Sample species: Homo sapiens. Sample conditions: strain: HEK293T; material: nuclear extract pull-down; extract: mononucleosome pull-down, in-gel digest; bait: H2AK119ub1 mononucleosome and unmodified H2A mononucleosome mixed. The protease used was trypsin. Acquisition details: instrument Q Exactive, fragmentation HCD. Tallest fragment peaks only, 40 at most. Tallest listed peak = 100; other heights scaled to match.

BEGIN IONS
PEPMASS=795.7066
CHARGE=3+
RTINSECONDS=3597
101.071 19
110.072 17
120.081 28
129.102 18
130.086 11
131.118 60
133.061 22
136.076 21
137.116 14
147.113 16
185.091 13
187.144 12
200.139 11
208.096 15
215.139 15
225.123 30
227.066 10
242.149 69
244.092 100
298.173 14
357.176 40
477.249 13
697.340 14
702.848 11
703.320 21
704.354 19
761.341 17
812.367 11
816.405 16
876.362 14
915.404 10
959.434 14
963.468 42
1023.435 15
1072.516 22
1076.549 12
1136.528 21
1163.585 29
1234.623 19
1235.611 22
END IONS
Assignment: LQTTLTC[+57.0215]NSMVLFDHM[+15.9949]GC[+57.0215]LK
How sure: very likely, 90%
Close rivals: none
Theoretical neutral mass: 2384.0997 Da; Share of listed intensity explained: 39%; Bond coverage: 7 of 19; From protein: DNA topoisomerase 2-beta (TOP2B, Q02880)
Peak annotations: 242.149 [b(2)], 225.123 [b(2)-NH3], 120.081 [immonium F], 1072.516 [y(9)-CH4SO], 1136.528 [y(9)], 101.071 [immonium Q], 129.102 [y(1)-H2O], 761.341 [y(6)], 110.072 [immonium H], 147.113 [y(1)], 1023.435 [y(8)], 697.340 [y(6)-CH4SO], 959.434 [y(8)-CH4SO], 876.362 [y(7)], 477.249 [y(4)], 130.086 [y(1)-NH3], 812.367 [y(7)-CH4SO]